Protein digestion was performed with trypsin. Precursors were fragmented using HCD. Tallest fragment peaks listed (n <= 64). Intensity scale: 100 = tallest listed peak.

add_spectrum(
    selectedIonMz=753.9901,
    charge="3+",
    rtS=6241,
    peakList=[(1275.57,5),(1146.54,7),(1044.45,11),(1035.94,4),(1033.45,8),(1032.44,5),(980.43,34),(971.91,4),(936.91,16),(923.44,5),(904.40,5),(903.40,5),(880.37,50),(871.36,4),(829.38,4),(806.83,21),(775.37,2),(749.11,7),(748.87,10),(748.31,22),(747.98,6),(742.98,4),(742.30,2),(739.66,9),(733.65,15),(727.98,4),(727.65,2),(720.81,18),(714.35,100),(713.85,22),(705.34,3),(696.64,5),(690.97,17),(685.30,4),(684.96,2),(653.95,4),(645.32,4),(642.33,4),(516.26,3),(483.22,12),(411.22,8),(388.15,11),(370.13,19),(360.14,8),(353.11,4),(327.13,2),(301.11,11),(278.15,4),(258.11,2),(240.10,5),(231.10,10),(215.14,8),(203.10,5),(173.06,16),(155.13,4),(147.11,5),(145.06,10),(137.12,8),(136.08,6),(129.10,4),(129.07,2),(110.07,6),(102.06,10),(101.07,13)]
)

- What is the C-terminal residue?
  Lysine (K)

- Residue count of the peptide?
  18 residues long.

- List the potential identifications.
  {"[Carbamyl]-EQSIFGDHRDEEEETHMK": "confident"}

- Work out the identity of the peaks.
  y1 (147.11), y2 (278.15), y4 (516.26), y11²⁺ (720.81), y13²⁺ (806.83), y14²⁺ (880.37), y15²⁺ (936.91), y16²⁺ (980.43), y16³⁺ (653.95), y17²⁺ (1044.45), y17³⁺ (696.64), b1 (173.06), b2 (301.11), b3 (388.15), y1-H2O (129.10), y14-H2O²⁺ (871.36), y16-NH3²⁺ (971.91), y17-NH3²⁺ (1035.94), b3-H2O (370.13), b4-H2O (483.22), a1 (145.06), p-H2O³⁺ (747.98), p-NH3³⁺ (748.31), int(ET-CO) (203.10), int(ET) (231.10), int(EET) (360.14), immonium Q (101.07), immonium E (102.06), immonium H (110.07)